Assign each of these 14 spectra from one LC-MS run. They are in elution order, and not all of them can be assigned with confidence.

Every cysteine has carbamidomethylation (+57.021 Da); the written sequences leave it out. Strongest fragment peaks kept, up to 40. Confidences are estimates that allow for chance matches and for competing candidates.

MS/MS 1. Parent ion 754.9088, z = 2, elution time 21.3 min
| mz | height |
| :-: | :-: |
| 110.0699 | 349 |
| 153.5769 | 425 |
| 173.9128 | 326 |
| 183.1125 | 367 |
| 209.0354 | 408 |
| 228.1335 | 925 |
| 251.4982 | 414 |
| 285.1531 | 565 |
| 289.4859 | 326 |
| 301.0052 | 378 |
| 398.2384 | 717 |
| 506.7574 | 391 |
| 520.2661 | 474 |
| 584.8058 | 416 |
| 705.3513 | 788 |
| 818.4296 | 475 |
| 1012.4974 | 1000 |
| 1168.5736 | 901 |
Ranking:
  AGVIGVGHLGQHHAR [0.99]
Mods: none; Molecular formula: C65H105N25O17; Intensity explained: 42%; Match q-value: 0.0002; Order not shown by the fragments: A1-V3, G7-H8, G10-R15
Fragment matches:
- immonium H, 110.0699
- b3, 228.1335
- b5, 398.2384
- y9^2+, 506.7574
- y11^2+, 584.8058
- y6, 705.3513
- y7, 818.4296

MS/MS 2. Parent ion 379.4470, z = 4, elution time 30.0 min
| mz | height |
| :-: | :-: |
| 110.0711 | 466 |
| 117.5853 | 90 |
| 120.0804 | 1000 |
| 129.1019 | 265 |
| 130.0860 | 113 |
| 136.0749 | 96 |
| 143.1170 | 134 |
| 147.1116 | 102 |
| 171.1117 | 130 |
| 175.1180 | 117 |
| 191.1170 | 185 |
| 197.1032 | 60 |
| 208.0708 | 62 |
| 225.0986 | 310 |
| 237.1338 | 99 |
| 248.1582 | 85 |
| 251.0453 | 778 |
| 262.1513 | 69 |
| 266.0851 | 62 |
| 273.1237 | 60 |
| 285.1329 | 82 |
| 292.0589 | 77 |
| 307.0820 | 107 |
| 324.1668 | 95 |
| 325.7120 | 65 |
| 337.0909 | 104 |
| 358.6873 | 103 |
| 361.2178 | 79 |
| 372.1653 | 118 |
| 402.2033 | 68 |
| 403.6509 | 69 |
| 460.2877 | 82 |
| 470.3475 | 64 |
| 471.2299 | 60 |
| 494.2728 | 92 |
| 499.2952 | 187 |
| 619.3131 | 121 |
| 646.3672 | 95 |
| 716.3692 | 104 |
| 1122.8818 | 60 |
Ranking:
  AFSHVAVSPSHFTK [0.90]
Mods: none; Molecular formula: C70H103N19O19; Intensity explained: 47%; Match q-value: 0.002; Order not shown by the fragments: A1-V7, S10-F12
Fragment matches:
- immonium H, 110.0711
- immonium F, 120.0804
- y1-H2O, 129.1019
- y1-NH3, 130.0860
- y1, 147.1116
- a2, 191.1170
- y2, 248.1582
- int SHV, 324.1668
- y6^2+, 358.6873
- int FSH, 372.1653
- y7^2+, 402.2033
- int FSHV, 471.2299
- y5, 619.3131
- y6, 716.3692

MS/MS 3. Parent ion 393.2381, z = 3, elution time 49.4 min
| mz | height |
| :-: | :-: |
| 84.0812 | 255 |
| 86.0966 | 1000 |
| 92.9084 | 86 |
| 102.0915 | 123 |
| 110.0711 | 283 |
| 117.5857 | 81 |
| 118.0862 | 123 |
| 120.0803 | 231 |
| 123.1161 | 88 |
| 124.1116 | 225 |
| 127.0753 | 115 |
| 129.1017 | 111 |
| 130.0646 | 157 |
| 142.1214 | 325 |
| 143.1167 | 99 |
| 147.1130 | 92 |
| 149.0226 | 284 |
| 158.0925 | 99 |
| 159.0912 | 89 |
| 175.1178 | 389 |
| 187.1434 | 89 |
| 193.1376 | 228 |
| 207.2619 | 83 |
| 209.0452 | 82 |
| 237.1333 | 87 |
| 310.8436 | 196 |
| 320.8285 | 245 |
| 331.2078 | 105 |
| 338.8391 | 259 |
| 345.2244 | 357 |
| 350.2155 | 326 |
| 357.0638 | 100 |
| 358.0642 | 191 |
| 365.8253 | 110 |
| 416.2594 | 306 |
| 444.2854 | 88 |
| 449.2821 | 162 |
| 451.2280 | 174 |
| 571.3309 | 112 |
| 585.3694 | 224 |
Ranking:
  VLHVVDVAGLR [0.99]
Mods: none; Molecular formula: C53H92N16O14; Intensity explained: 40%; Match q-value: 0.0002; Order not shown by the fragments: V1-H3, V5-V7, G9-L10
Fragment matches:
- immonium L/I, 86.0966
- immonium H, 110.0711
- y1-NH3, 158.0925
- y1, 175.1178
- y3, 345.2244
- b3, 350.2155
- y4, 416.2594
- b4, 449.2821
- int HVVD, 451.2280

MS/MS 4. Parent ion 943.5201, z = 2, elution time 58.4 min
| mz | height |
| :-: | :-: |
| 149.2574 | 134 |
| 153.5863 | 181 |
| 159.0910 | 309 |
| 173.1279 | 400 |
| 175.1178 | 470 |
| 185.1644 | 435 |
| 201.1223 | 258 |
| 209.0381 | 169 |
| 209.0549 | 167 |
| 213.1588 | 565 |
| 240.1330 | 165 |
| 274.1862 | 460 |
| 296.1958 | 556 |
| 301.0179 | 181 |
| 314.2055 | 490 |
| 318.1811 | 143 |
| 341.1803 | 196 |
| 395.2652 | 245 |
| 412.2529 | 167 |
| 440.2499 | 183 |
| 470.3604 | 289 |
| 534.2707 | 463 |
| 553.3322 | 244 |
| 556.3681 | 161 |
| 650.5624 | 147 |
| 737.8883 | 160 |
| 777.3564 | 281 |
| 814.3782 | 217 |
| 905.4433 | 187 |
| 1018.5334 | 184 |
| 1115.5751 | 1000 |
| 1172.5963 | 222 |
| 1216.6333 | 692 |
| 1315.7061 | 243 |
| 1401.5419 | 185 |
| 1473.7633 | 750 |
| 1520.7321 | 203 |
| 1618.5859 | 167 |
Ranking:
  VITVGTVTPLKQDMEVR [0.99]
Mods: none; Molecular formula: C82H144N22O26S; Intensity explained: 68%; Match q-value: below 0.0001; Order not shown by the fragments: V1-I2, G5-T6, Q12-D13, M14-E15
Fragment matches:
- int TV-CO, 173.1279
- y1, 175.1178
- a2, 185.1644
- int TV, 201.1223
- b2, 213.1588
- y2, 274.1862
- b3-H2O, 296.1958
- b3, 314.2055
- b4-H2O, 395.2652
- y4, 534.2707
- b6-H2O, 553.3322
- y6, 777.3564
- y7, 905.4433
- y8, 1018.5334
- y9, 1115.5751
- y10, 1216.6333
- y11, 1315.7061
- y13, 1473.7633

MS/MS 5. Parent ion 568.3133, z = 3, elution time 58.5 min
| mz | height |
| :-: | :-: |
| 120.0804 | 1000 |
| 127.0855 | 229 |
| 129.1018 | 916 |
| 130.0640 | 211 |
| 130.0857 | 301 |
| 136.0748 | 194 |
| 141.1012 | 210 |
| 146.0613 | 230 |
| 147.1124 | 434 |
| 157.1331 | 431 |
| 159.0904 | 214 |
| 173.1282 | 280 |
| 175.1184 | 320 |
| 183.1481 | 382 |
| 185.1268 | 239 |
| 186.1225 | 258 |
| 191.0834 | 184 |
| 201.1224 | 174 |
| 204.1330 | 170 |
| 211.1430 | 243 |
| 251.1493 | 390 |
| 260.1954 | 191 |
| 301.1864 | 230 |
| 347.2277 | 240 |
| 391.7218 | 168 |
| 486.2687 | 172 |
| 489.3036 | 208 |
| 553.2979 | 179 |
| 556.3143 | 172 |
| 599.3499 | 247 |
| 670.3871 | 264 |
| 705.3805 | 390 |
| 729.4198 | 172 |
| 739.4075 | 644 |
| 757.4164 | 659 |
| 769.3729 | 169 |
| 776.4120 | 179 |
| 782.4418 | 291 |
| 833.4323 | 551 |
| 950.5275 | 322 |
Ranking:
  SREILASLGASEAASLK [0.99]
Mods: none; Molecular formula: C72H127N21O26; Intensity explained: 46%; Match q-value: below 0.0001; Order not shown by the fragments: S1-I4, S11-E12
Fragment matches:
- y1-H2O, 129.1018
- y1-NH3, 130.0857
- y1, 147.1124
- y4-NH3^2+, 201.1224
- y2, 260.1954
- y3, 347.2277
- b4, 486.2687
- y5, 489.3036
- b5, 599.3499
- b6, 670.3871
- y7, 705.3805
- a7, 729.4198
- b7-H2O, 739.4075
- b7, 757.4164
- y8, 776.4120
- y9, 833.4323

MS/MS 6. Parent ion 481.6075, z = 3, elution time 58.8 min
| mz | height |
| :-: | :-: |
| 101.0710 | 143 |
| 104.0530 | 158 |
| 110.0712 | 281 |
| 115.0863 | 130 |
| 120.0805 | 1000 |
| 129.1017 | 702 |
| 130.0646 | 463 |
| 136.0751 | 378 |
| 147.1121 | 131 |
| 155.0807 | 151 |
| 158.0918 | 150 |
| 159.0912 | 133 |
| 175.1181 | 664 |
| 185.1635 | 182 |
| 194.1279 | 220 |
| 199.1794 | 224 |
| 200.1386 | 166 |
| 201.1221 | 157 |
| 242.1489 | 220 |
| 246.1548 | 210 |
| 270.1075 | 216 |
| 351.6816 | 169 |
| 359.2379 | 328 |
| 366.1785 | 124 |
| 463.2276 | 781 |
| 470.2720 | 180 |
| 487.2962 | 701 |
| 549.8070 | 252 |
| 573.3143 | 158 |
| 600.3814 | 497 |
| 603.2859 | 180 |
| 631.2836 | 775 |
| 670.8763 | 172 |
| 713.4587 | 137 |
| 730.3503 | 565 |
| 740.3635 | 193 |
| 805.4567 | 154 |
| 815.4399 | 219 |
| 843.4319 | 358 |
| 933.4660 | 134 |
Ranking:
  VMRDEVLLQLAR [0.99]
Mods: none; Molecular formula: C62H111N19O18S; Intensity explained: 43%; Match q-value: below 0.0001; Order not shown by the fragments: V1-E5
Fragment matches:
- immonium Q, 101.0710
- immonium M, 104.0530
- y1-NH3, 158.0918
- y1, 175.1181
- y2, 246.1548
- y3, 359.2379
- y4-NH3, 470.2720
- y4, 487.2962
- y5, 600.3814
- a5, 603.2859
- b5, 631.2836
- y6, 713.4587
- b6, 730.3503
- a7, 815.4399
- b7, 843.4319

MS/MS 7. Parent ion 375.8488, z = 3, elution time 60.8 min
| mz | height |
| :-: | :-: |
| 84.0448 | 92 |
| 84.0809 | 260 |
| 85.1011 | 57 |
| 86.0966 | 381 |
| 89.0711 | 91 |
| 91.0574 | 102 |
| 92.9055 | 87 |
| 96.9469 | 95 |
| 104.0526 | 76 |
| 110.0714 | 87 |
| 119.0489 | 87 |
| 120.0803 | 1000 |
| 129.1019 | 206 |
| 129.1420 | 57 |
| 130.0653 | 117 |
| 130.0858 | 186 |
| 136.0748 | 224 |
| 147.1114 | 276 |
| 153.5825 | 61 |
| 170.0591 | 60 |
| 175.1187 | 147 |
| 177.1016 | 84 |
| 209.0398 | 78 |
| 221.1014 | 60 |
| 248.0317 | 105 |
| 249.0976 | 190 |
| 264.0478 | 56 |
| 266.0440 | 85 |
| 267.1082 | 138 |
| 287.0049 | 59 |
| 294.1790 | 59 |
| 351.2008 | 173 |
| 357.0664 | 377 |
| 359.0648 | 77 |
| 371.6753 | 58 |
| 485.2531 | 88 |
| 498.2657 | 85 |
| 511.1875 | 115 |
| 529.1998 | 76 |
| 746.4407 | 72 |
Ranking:
  EHFDVFGFK [0.99]
Mods: none; Molecular formula: C55H72N12O14; Intensity explained: 51%; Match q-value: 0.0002; Order not shown by the fragments: E1-H2, F3-D4
Fragment matches:
- immonium E-H2O, 84.0448
- immonium K-NH3, 84.0809
- immonium H, 110.0714
- immonium F, 120.0803
- y1-H2O, 129.1019
- y1-NH3, 130.0858
- y1, 147.1114
- b2-H2O, 249.0976
- b2, 267.1082
- y2, 294.1790
- y3, 351.2008
- y4, 498.2657
- b4-H2O, 511.1875
- b4, 529.1998

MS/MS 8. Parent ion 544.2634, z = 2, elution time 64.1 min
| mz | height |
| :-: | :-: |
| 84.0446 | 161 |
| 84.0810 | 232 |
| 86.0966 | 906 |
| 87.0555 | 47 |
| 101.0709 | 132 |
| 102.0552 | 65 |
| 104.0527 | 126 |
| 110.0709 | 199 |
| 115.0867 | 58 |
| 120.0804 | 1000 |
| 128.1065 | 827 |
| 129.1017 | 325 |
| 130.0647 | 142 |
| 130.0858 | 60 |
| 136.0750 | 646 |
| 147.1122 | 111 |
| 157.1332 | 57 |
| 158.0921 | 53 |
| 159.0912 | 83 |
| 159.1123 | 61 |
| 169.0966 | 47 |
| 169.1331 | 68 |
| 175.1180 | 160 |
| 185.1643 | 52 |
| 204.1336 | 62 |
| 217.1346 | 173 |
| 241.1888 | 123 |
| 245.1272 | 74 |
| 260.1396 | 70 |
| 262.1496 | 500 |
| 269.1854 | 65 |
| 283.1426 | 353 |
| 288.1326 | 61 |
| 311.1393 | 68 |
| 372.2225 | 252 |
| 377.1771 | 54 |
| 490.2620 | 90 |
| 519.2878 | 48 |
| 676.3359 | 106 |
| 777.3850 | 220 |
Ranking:
  FYTWLDSR [0.99]
Mods: none; Molecular formula: C52H70N12O14; Intensity explained: 56%; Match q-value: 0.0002; Order not shown by the fragments: F1-Y2
Fragment matches:
- immonium L/I, 86.0966
- immonium F, 120.0804
- immonium Y, 136.0750
- y1-NH3, 158.0921
- immonium W, 159.0912
- y1, 175.1180
- y2-NH3, 245.1272
- int TW-CO, 260.1396
- y2, 262.1496
- a2, 283.1426
- int TW, 288.1326
- b2, 311.1393
- y3, 377.1771
- y4, 490.2620
- y5, 676.3359
- y6, 777.3850

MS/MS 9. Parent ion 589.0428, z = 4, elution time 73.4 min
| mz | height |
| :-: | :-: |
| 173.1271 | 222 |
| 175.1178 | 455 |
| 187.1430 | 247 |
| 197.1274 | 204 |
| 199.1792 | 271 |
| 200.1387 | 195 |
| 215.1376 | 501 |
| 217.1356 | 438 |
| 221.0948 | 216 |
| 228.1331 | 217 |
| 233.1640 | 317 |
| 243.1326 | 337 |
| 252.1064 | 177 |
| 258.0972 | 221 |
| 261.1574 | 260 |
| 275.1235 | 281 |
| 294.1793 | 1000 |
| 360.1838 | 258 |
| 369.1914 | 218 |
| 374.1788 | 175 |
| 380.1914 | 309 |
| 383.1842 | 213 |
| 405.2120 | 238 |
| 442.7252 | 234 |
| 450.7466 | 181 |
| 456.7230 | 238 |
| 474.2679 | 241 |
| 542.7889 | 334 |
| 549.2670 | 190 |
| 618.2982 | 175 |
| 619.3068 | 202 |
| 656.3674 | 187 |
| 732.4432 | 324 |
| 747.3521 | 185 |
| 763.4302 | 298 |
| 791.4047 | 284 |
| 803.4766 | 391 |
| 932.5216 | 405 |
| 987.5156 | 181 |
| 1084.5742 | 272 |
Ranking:
  IEHHTFFLEDPSHNLLEFK [0.99]
Mods: none; Molecular formula: C110H157N27O31; Intensity explained: 54%; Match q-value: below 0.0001; Order not shown by the fragments: H4-T5, L8-D10, N14-E17, F18-K19
Fragment matches:
- int NL-CO, 200.1387
- a2, 215.1376
- int NL, 228.1331
- int FL-CO, 233.1640
- b2, 243.1326
- int HN, 252.1064
- int FL, 261.1574
- int HH, 275.1235
- y2, 294.1793
- b6-H2O^2+, 374.1788
- b3, 380.1914
- b6^2+, 383.1842
- y3-H2O, 405.2120
- y7^2+, 450.7466
- b7^2+, 456.7230
- y9^2+, 542.7889
- b5, 618.2982
- y18^3+, 747.3521
- y6, 763.4302
- y8, 987.5156
- y9, 1084.5742

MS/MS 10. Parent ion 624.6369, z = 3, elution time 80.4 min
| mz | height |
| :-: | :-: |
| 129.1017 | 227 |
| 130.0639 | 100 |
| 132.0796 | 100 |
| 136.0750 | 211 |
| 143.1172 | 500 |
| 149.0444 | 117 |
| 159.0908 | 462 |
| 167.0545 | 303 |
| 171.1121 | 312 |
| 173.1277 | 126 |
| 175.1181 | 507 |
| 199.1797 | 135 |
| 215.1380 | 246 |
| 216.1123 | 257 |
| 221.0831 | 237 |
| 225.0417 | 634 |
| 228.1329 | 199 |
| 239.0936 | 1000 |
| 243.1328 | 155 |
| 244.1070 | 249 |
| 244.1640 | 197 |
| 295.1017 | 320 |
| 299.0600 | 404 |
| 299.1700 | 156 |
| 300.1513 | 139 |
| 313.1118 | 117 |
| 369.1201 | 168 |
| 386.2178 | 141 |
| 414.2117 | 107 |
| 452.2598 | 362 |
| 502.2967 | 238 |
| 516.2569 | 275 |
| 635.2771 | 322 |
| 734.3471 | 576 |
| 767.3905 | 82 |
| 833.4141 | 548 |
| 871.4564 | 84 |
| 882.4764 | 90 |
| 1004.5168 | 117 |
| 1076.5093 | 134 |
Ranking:
  TVSCTYVGDFLIPPM[Oxidation]R [0.60]
Fragment matches:
- immonium Y, 136.0750
- a2, 173.1277
- y1, 175.1181
- y4-CH4SO, 452.2598
- y4, 516.2569
- y8, 1004.5168

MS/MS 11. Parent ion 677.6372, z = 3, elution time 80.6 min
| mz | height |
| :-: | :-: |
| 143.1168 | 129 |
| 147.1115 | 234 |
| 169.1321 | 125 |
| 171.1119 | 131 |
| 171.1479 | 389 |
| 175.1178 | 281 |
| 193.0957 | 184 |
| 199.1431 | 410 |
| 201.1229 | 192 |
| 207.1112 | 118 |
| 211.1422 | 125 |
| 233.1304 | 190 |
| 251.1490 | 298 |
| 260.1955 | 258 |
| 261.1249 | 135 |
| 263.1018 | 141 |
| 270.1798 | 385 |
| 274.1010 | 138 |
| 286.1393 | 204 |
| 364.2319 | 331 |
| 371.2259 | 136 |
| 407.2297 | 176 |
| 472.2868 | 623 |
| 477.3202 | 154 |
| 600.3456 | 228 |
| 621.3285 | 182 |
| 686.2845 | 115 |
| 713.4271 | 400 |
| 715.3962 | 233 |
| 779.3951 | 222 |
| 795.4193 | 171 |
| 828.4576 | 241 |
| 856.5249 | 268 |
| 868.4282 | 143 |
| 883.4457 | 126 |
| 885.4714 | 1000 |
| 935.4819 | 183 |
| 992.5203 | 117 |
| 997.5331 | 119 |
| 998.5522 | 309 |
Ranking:
  M[Oxidation]LDASSTFYGYSADVM[Oxidation]LK [0.90]
Mods: oxidation on M1 and oxidation on M16; Molecular formula: C89H135N19O31S2; Intensity explained: 19%; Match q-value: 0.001; Order not shown by the fragments: M1-L2, D3-Y11, S12-A13, D14-V15
Fragment matches:
- y1, 147.1115
- a2, 233.1304
- y2, 260.1955
- b2, 261.1249
- y3, 407.2297
- y5, 621.3285
- y7-CH4SO, 715.3962
- y7, 779.3951
- y9-CH4SO, 935.4819

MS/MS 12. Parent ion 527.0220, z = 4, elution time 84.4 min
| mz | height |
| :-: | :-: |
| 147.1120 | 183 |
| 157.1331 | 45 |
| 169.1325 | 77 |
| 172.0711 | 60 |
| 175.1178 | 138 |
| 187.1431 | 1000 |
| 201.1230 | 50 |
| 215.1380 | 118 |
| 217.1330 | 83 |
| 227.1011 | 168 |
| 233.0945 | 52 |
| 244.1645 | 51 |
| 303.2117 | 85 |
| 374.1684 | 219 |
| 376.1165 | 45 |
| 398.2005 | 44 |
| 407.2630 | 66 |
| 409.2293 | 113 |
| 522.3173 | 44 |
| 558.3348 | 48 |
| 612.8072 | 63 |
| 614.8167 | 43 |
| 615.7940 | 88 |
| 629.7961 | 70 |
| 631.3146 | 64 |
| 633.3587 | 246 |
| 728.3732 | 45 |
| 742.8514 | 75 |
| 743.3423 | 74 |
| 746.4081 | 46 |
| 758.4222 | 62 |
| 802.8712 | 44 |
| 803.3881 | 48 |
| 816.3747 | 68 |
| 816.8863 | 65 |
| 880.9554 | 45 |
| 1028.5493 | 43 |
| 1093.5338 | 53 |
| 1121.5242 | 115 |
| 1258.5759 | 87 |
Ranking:
  TIMEDIRLESFHPEFLK [0.90]
Mods: none; Molecular formula: C96H149N23O28S; Intensity explained: 52%; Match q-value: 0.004; Order not shown by the fragments: T1-I2, M3-D5, I6-H12, P13-E14, F15-L16
Fragment matches:
- y1, 147.1120
- a2, 187.1431
- b2, 215.1380
- int PE, 227.1011
- int PEF, 374.1684
- int MED, 376.1165
- y3, 407.2630
- y10-H2O^2+, 614.8167
- y5, 633.3587
- y12^2+, 758.4222

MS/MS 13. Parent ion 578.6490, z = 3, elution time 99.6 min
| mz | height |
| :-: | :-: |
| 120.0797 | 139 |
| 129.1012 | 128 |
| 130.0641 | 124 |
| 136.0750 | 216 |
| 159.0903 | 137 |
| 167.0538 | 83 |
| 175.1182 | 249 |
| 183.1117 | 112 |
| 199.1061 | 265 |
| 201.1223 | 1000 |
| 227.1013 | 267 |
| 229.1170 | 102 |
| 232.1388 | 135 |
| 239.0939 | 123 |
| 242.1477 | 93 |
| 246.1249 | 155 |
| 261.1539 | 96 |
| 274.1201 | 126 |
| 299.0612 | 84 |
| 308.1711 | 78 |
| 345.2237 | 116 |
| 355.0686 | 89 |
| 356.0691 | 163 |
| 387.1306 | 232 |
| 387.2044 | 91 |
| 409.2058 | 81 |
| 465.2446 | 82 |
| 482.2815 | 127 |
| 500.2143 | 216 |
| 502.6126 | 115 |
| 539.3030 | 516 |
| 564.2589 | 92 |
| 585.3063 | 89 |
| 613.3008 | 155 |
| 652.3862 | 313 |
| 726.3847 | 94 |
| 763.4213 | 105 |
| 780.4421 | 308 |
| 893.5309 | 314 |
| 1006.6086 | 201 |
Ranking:
  DLPECLLLQLGHLGR [0.99]
Mods: only the fixed ones; Molecular formula: C76H128N22O22S; Intensity explained: 74%; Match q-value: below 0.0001; Order not shown by the fragments: D1-L2, P3-L6
Fragment matches:
- y1, 175.1182
- int PE-CO, 199.1061
- a2, 201.1223
- int PE, 227.1013
- b2, 229.1170
- y2, 232.1388
- int LQ, 242.1477
- int CL-CO, 246.1249
- int CL, 274.1201
- int LGH, 308.1711
- y3, 345.2237
- int PEC, 387.1306
- int CLL, 387.2044
- y4, 482.2815
- int LPEC, 500.2143
- y13^3+, 502.6126
- y5, 539.3030
- int PECLL, 613.3008
- y6, 652.3862
- int PECLLL, 726.3847
- y7-NH3, 763.4213
- y7, 780.4421
- y8, 893.5309
- y9, 1006.6086

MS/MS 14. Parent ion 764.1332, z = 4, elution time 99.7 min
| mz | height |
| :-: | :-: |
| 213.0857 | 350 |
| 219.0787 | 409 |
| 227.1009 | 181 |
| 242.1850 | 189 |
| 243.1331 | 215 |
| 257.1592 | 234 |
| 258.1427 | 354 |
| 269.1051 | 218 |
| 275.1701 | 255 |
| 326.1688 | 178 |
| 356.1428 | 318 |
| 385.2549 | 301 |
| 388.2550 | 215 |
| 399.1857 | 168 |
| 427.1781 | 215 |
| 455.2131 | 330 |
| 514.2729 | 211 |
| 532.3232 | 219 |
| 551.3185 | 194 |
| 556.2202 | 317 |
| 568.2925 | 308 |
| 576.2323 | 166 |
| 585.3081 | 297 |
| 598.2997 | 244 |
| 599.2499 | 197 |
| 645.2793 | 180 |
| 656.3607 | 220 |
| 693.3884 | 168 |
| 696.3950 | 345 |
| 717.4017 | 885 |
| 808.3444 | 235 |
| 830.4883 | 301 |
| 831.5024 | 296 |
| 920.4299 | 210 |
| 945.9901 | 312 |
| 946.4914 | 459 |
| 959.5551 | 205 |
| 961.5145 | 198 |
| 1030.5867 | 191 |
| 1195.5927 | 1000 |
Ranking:
  SMQSDLEMLKPVEELKPEEFAAYIQK [0.90]
Mods: none; Molecular formula: C136H217N31O44S2; Intensity explained: 43%; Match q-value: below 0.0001; Order not shown by the fragments: S1-M2, Q3-K10, P11-K16, P17-F20, Q25-K26
Fragment matches:
- b2, 219.0787
- y2-H2O, 257.1592
- y2-NH3, 258.1427
- y2, 275.1701
- int PVE, 326.1688
- int PEE, 356.1428
- y3, 388.2550
- int PVEE, 455.2131
- y4, 551.3185
- int PVEEL, 568.2925
- y10^2+, 598.2997
- y6, 693.3884
- y16^2+, 945.9901
- y16^2+ iso1, 946.4914
- y10, 1195.5927

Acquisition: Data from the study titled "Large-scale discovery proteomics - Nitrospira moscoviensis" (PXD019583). Material from Nitrospira moscoviensis was analysed. The proteins were cleaved with trypsin. The experiment used Q Exactive as its mass spectrometer.